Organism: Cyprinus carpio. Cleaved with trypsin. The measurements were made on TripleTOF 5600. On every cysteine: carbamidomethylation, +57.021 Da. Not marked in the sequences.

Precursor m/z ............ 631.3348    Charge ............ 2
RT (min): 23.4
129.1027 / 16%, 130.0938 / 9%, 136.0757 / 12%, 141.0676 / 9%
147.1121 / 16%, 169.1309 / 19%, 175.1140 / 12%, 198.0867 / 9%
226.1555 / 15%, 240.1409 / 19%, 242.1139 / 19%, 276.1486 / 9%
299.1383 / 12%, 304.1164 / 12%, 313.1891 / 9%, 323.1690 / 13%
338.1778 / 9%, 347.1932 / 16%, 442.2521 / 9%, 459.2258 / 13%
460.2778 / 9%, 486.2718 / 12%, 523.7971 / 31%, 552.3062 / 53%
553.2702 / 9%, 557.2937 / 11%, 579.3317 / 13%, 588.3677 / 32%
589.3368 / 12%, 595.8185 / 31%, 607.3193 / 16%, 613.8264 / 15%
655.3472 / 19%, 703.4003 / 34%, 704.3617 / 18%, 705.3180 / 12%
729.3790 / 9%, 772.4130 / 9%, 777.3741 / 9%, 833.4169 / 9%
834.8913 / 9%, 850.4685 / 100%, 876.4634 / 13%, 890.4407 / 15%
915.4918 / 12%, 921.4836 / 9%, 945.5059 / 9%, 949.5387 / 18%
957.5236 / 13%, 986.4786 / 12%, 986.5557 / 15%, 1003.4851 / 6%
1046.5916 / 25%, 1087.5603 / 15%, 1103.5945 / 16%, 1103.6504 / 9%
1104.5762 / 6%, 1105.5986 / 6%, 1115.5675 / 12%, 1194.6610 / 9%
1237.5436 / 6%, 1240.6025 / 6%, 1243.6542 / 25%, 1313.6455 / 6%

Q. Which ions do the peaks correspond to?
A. y4 607.3193, y6 850.4685, b2 242.1139, b3 299.1383, b6 655.3472, b9 1087.5603, y4-H2O 589.3368, y5-H2O 704.3617, y5-NH3 705.3180, y6-NH3 833.4169

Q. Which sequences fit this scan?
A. [+42.0106]-AQGLKDRFER
Match confidence: good

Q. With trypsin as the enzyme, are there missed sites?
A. Total missed: 2 (after K5 and R7).

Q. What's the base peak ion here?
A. Ion: y6. m/z: 850.4685. Corresponds to the last 6 residues (KDRFER), charge 1+.

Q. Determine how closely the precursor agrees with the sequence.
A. Theoretical m/z = 631.3360, thus error = -1.9 ppm.